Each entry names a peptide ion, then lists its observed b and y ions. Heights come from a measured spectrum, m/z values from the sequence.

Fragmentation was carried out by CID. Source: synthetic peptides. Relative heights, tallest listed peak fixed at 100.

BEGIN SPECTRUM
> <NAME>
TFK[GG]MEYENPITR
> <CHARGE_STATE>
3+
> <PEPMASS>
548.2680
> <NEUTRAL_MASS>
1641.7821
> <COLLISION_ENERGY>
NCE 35
1157.493=4 [b8]  1043.450=5 [b7]  914.408=5 [b6]  892.452=5 [y7]  771.375=5 [y11^2]
751.344=8 [b5]  734.842=3 [b11^2]  729.389=9 [y6]  697.840=100 [y10^2]  684.319=4 [b10^2]
627.777=4 [b9^2]  622.302=6 [b4]  600.346=31 [y5]  579.250=19 [b8^2]  576.771=16 [y9^2]
522.229=19 [b7^2]  511.251=8 [y8^2]  491.261=17 [b3]  486.303=70 [y4]  457.707=7 [b6^2]
446.730=11 [y7^2]  389.251=8 [y3]  376.176=2 [b5^2]  365.198=2 [y6^2]  300.677=11 [y5^2]
276.167=8 [y2]  249.123=18 [b2]  243.655=19 [y4^2]  175.119=2 [y1]
END SPECTRUM

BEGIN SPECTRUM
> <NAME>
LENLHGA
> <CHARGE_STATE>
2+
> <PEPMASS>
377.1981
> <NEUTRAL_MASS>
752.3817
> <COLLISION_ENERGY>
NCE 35
640.305=18 [y6]  607.320=4 [b5]  511.262=100 [y5]  470.261=1 [b4]  397.219=5 [y4]
357.177=3 [b3]  332.674=4 [b6^2]  320.656=1 [y6^2]  304.164=4 [b5^2]  284.135=8 [y3]
243.134=46 [b2]  147.076=2 [y2]
END SPECTRUM

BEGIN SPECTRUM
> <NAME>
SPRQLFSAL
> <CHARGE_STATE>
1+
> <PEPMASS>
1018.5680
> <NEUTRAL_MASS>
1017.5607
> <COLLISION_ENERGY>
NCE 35
931.536=9 [y8]  887.473=47 [b8]  834.483=100 [y7]  816.436=13 [b7]  729.404=8 [b6]
678.382=2 [y6]  582.336=5 [b5]  469.252=5 [b4]  341.193=8 [b3]
END SPECTRUM